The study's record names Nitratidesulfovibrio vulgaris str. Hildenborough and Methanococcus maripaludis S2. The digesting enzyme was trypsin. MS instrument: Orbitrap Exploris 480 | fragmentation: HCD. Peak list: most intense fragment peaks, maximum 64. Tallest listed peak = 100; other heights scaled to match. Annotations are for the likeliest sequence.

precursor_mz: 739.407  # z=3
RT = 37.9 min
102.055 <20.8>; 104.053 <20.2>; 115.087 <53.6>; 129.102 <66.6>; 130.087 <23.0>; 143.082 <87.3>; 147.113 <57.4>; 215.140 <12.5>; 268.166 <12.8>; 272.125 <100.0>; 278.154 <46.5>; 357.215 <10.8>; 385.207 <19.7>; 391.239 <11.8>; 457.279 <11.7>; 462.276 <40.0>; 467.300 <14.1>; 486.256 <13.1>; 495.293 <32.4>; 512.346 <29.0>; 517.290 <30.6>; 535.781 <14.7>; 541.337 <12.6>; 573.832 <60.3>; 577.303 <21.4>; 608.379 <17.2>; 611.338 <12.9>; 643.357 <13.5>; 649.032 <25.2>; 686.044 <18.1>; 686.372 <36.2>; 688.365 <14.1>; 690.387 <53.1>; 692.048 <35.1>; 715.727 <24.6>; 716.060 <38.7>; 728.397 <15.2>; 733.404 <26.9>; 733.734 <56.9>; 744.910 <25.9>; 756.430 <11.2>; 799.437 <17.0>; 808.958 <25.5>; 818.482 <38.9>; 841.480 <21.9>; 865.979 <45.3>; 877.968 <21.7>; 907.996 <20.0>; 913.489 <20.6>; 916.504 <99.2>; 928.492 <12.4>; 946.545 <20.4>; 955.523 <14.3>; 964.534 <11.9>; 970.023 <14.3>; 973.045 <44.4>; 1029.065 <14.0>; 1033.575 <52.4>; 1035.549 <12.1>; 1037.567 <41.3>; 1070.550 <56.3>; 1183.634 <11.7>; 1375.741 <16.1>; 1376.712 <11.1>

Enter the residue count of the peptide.
It has 20 residues.

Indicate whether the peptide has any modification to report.
No, none to report.

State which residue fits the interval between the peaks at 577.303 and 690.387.
A residue mass of 113.084, that of leucine or isoleucine (L/I), matches the observed gap of 113.084.

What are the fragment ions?
E immonium at 102.055, M immonium at 104.053, a2+ at 115.087, y1-H2O+ at 129.102, y1-NH3+ at 130.087, b2+ at 143.082, y1+ at 147.113, int(LT) at 215.140, b3+ at 272.125, y2+ at 278.154, a4+ at 357.215, b4+ at 385.207, y3+ at 391.239, int(LTNK) at 457.279, y4+ at 462.276, b5+ at 486.256, y9++ at 517.290, b10++ at 535.781, y10++ at 573.832, y5+ at 577.303, y17+++ at 649.032, y12++ at 688.365, y6+ at 690.387, y18+++ at 692.048, y19+++ at 715.727, y19+++ isotope at 716.060, b7+ at 728.397, p-H2O+++ at 733.404, p-NH3+++ at 733.734, y13++ at 744.910, y14++ at 808.958, y7+ at 818.482, b8+ at 841.480, y15++ at 865.979, b16++ at 877.968, y16-NH3++ at 907.996, b17++ at 913.489, y16++ at 916.504, y8+ at 946.545, b9+ at 955.523, y17-NH3++ at 964.534, b18++ at 970.023, y17++ at 973.045, y9+ at 1033.575, b19++ at 1035.549, y18++ at 1037.567, b10+ at 1070.550, b11+ at 1183.634

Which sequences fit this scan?
AAELTNKINDLSQKLDALMK (confidence 0.99)